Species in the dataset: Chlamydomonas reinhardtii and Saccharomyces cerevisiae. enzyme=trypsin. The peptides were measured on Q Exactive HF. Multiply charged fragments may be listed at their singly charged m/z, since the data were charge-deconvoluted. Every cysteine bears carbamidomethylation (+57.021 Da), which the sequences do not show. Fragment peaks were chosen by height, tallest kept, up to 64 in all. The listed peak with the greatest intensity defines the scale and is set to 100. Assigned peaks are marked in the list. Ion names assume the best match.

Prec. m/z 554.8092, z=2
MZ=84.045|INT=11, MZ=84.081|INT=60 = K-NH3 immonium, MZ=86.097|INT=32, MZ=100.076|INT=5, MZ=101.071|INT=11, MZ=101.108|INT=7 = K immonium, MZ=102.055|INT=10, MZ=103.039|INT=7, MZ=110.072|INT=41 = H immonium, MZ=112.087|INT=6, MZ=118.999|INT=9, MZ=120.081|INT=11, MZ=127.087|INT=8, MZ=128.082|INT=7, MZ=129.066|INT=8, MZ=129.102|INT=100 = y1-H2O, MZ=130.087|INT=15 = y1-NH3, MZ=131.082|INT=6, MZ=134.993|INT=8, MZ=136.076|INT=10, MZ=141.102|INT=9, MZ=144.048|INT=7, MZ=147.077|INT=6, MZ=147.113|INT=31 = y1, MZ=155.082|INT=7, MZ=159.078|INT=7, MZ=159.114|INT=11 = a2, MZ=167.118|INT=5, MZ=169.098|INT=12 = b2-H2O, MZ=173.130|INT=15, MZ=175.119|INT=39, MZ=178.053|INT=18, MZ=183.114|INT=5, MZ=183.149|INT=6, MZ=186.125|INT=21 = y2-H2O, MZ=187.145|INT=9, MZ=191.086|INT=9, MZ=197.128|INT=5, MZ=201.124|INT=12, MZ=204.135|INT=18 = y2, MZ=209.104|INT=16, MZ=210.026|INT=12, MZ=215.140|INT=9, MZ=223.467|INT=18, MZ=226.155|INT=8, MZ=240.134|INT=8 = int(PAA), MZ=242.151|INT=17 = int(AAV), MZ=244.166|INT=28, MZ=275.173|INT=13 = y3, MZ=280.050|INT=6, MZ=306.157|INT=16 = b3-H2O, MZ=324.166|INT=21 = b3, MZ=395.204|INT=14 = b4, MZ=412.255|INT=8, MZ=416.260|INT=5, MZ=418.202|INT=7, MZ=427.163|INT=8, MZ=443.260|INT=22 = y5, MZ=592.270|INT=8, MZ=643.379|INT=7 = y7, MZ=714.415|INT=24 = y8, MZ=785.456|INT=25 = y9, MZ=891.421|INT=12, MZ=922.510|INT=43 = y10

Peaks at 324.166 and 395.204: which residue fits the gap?
The spacing of 71.038 matches alanine (A), whose residue mass is 71.037.

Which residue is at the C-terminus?
Lysine (K).

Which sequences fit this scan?
SVHAAVTPAAGK
ID confidence: almost certain

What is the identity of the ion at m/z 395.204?
m/z 395.204 corresponds to b4, i.e. the first 4 residues (SVHA), charge 1+.

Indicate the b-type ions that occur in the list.
b3 and b4.

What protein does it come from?
Actin cytoskeleton-regulatory complex protein PAN1 (PAN1, P32521, Saccharomyces cerevisiae), residues 1219 to 1230.

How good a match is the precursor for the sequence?
Calculation gives m/z 554.8091, hence an error of +0.2 ppm.